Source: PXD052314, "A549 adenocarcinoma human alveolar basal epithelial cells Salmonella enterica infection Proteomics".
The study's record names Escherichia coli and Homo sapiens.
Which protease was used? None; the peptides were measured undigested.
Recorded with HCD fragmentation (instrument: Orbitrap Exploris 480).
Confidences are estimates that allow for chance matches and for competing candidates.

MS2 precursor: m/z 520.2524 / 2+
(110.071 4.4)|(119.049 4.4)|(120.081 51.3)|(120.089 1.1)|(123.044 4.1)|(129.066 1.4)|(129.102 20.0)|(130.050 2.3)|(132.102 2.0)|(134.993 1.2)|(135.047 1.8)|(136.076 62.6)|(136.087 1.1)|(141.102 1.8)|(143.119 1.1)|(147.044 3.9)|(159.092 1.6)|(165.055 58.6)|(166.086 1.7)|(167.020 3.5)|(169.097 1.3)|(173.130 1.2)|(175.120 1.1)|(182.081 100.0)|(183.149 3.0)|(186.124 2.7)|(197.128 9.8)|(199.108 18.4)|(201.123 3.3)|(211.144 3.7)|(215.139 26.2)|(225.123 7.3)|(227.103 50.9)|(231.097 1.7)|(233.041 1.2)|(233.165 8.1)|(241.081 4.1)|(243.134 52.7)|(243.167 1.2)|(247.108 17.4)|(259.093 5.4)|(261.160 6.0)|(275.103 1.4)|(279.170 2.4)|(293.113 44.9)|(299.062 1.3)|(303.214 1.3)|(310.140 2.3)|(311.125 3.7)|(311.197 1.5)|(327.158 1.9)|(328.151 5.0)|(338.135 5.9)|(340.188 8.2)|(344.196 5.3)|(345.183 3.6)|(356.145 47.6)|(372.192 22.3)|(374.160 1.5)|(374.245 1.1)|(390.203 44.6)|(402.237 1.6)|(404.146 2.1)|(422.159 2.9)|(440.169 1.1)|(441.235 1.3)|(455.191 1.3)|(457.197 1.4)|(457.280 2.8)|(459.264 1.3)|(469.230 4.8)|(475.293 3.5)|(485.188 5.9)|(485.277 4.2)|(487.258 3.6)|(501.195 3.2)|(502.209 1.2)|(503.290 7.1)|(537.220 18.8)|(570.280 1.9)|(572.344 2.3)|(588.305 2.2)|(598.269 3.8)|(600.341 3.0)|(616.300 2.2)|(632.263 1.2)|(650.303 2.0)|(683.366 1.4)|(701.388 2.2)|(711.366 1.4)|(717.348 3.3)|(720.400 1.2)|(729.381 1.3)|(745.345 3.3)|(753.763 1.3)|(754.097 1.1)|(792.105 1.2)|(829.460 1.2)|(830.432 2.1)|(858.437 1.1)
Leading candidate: ELFLPEEY (prob. 0.99)
Modifications: none; Precursor mass error: -0.7 ppm; Source protein: Ubiquitin-conjugating enzyme E2 N (UBE2N, P61088); Protein's organism: Homo sapiens; Residues the ladder does not order: E1-L2
Matched peaks:
* 120.081 = imm F
* 136.076 = imm Y
* 182.081 = y1
* 183.149 = internal-LP-CO
* 199.108 = internal-PE-CO
* 211.144 = internal-LP
* 215.139 = a2
* 225.123 = b2-H2O
* 227.103 = internal-PE
* 231.097 = internal-EE-CO
* 233.165 = internal-LF-CO
* 241.081 = internal-EE-H2O
* 243.134 = b2
* 259.093 = internal-EE
* 261.160 = internal-LF
* 293.113 = y2-H2O
* 311.125 = y2
* 338.135 = internal-PEE-H2O
* 340.188 = internal-LPE
* 356.145 = internal-PEE
* 372.192 = b3-H2O
* 374.245 = internal-LFL
* 390.203 = b3
* 422.159 = y3-H2O
* 440.169 = y3
* 469.230 = internal-LPEE
* 475.293 = a4
* 485.277 = b4-H2O
* 487.258 = internal-FLPE
* 503.290 = b4
* 537.220 = y4
* 572.344 = a5
* 600.341 = b5
* 650.303 = y5
* 701.388 = a6
* 711.366 = b6-H2O
* 729.381 = b6